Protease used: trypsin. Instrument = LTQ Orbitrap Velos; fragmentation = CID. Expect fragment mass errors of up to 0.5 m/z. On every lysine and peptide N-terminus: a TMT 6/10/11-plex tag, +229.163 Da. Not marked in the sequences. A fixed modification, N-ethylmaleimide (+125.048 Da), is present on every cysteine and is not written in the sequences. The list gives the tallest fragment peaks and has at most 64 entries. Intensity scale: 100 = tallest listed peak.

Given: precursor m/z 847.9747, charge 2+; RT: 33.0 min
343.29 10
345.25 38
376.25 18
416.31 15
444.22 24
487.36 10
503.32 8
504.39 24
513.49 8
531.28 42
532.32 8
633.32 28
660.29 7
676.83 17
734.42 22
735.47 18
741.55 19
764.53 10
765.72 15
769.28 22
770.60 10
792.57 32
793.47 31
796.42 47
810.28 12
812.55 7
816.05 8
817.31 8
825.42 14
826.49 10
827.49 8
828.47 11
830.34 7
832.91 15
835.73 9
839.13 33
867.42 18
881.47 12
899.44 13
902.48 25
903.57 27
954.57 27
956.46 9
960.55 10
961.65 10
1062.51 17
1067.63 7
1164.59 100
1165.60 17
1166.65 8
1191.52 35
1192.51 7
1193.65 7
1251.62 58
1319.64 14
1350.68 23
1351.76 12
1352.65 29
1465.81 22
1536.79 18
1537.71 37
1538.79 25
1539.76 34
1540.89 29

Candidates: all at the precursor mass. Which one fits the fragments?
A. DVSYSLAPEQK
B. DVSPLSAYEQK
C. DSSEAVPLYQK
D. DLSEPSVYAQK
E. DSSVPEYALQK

B, that is, DVSPLSAYEQK. Match counts for b and y ions: 12 for A, 19 for B, 6 for C, 6 for D and 6 for E.

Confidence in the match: very strong, 99%
Ion assignments:
b1	345.25
y1	376.25
a2	416.31
b2	444.22
y2-NH3	487.36
a3	503.32
y2	504.39
b3	531.28
b3 M+1	532.32
y3	633.32
b5	741.55
y4	796.42
b6	828.47
precursor-H2O++	839.13
y5	867.42
b7-H2O	881.47
b7	899.44
y6	954.57
b8	1062.51
y7	1067.63
y8	1164.59
y8 M+1	1165.60
b9	1191.52
b9 M+1	1192.51
y9	1251.62
b10	1319.64
y10	1350.68
y10 M+1	1351.76